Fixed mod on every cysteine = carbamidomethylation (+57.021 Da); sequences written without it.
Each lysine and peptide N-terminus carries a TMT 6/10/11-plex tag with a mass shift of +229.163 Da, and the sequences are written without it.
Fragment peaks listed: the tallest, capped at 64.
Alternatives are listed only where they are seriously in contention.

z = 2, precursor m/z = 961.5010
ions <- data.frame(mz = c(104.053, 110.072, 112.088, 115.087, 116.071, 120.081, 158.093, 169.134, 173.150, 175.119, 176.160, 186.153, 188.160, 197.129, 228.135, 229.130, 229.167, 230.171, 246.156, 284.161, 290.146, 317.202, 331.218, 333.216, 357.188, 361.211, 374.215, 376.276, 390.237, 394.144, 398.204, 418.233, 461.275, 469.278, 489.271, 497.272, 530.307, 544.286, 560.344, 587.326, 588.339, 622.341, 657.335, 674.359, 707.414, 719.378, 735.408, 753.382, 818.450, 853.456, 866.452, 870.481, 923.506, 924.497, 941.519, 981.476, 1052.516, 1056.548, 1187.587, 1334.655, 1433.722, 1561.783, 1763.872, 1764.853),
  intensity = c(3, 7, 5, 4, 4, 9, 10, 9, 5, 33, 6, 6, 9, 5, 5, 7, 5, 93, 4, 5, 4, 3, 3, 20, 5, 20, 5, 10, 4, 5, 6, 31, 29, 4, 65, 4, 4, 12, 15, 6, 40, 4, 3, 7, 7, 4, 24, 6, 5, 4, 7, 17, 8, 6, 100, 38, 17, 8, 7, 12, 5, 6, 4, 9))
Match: MGAVFMDAPVSGGVGAAR (0.99)
Modifications: only the fixed ones
Chemical formula: C80[13C]4H137N22[15N]O24S2
Error: +6.3 ppm
Matched intensity: 86%
Cleavages seen: 14 of 17
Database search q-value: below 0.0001
Protein: 3-hydroxyisobutyrate dehydrogenase, mitochondrial (Hibadh, Q99L13)
Position in protein: 149-166
Precursor neutral mass: 1920.987 Da
Fragment assignments: y1 175.119 | y2 246.156 | y4 374.215 | y6 530.307 | y7 587.326 | y8 674.359 | y10 870.481 | y11 941.519 | y12 1056.548 | y13 1187.587 | y14 1334.655 | y15 1433.722 | y17 1561.783 | b1 361.211 | b2 418.233 | b3 489.271 | b4 588.339 | b5 735.408 | b6 866.452 | b7 981.476 | b8 1052.516 | y1-NH3 158.093 | y2-NH3 229.130 | y4-NH3 357.188 | y8-NH3 657.335 | y10-NH3 853.456 | y11-H2O 923.506 | y11-NH3 924.497 | a1 333.216 | a2 390.237 | a3 461.275 | a4 560.344 | a5 707.414 | internal PV-CO 169.134 | internal PV 197.129 | internal GAV 228.135 | internal PVS 284.161 | internal FMD 394.144 | internal PVSGG 398.204 | internal PVSGGV 497.272 | imm. M 104.053 | imm. R-NH3 112.088 | imm. F 120.081 | intact tag 230.171

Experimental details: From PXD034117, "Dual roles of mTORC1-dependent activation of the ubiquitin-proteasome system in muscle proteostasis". The sample is from Mus musculus. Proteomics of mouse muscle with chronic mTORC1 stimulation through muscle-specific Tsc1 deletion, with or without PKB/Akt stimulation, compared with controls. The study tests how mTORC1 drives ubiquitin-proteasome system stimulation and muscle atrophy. Sample conditions: material: skeletal muscle. Proteins were proteolysed with trypsin. Source instrument: Q Exactive HF.